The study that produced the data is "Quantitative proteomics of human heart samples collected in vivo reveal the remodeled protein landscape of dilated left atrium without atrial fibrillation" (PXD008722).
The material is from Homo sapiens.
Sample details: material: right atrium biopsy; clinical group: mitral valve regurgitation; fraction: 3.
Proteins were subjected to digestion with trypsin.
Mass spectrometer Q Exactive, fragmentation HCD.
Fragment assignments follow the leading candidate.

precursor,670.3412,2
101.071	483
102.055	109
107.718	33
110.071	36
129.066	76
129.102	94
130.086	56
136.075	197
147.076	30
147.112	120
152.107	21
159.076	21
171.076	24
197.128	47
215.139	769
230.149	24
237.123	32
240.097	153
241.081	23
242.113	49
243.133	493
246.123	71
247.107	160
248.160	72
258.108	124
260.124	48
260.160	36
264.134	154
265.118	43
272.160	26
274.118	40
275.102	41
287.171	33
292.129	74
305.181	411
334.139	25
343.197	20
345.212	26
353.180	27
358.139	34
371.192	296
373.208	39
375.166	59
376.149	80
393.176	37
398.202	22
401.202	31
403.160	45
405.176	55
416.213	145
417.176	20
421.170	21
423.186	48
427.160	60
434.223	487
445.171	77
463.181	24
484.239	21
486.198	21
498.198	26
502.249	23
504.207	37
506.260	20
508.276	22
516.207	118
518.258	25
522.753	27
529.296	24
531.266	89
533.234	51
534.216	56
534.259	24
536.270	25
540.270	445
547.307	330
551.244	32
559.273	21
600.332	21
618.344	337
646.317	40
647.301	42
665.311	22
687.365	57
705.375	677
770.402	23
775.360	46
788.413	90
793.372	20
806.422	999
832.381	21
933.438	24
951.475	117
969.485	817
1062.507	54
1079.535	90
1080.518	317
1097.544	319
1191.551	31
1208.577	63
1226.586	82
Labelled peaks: 806.42: y8 | 969.49: y9 | 215.14: a2 | 705.38: y7 | 243.13: b2 | 434.22: y4 | 101.07: Q immonium | 540.27: y10-H2O 2+ | 305.18: y3 | 618.34: y6 | 547.31: y5 | 1097.54: y10 | 1080.52: y10-NH3 | 371.19: b3 | 136.08: Y immonium | 247.11: YT-H2O internal | 264.13: QY-CO internal | 240.10: EQ-H2O internal | 416.21: y4-H2O | 258.11: EQ internal | 147.11: y1 | 951.48: y9-H2O | 102.06: E immonium | 129.10: y1-H2O | 1079.54: y10-H2O | 788.41: y8-H2O | 1226.59: y11 | 292.13: QY internal | 248.16: y2 | 1208.58: y11-H2O | 375.17: QYT-H2O internal | 687.37: y7-H2O | 130.09: y1-NH3 | 242.11: TSA-H2O internal | 423.19: YTSA internal | 260.12: TSA internal | 775.36: b7-H2O | 403.16: EQY-H2O internal | 265.12: YT internal | 373.21: TSAI internal | 393.18: QYT internal | 287.17: y3-H2O | 237.12: YT-CO internal | 401.20: SAIE internal | 353.18: b3-H2O | 272.16: SAI internal | 534.26: b4 | 529.30: y5-H2O | 230.15: y2-H2O | 600.33: y6-H2O | 159.08: SA internal | 421.17: EQY internal | 506.26: a4 | 343.20: a3 | 793.37: b7
Putative IDs:
1) LEQYTSAIEGTK (confident, 99%)
Mods: none
Bond coverage: 11 of 11
Source protein: Caldesmon (CALD1, Q05682)
Organism: Homo sapiens
Observed mass: 1338.668 Da